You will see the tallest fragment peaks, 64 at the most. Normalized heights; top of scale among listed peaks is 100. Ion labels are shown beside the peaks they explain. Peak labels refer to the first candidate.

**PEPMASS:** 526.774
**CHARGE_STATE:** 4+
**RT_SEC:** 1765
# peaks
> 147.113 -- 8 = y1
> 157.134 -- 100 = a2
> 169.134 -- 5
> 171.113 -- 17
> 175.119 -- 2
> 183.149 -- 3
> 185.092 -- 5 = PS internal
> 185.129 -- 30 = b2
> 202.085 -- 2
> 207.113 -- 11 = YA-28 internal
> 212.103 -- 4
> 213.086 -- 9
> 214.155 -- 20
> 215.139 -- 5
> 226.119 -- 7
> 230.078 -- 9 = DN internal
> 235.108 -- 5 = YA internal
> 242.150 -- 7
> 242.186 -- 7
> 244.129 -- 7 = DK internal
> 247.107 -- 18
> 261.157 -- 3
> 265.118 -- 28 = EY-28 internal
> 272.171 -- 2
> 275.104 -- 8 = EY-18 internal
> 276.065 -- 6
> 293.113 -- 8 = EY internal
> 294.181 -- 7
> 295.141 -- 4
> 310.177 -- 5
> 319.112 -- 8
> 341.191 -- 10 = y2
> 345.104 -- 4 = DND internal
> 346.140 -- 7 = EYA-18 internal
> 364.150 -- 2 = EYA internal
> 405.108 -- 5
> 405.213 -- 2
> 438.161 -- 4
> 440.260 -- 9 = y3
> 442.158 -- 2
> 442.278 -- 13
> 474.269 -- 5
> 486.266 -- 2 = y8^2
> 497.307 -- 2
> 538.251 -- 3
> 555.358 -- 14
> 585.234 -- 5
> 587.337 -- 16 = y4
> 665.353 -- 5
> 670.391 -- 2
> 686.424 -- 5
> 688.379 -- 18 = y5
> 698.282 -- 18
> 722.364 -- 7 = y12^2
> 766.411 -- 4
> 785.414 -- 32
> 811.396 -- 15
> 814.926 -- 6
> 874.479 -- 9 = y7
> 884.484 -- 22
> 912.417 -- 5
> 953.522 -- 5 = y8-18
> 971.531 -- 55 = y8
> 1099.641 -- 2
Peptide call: AIEYAIDNDKPSVTFVH(+57.02)K, fairly confident, 90%
Modifications: carbamidomethylation on H17
Elemental formula: C95H146N24O30
Theoretical neutral mass: 2103.0637 Da
Explained intensity: 54%
Backbone bonds with an ion: 9 of 17
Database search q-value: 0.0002
Protein: Isocitrate dehydrogenase [NADP] (icd, P56063)
Species: Helicobacter pylori
Measured neutral mass: 2103.067 Da

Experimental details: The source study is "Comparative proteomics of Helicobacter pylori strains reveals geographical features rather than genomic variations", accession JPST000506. Protease used: trypsin.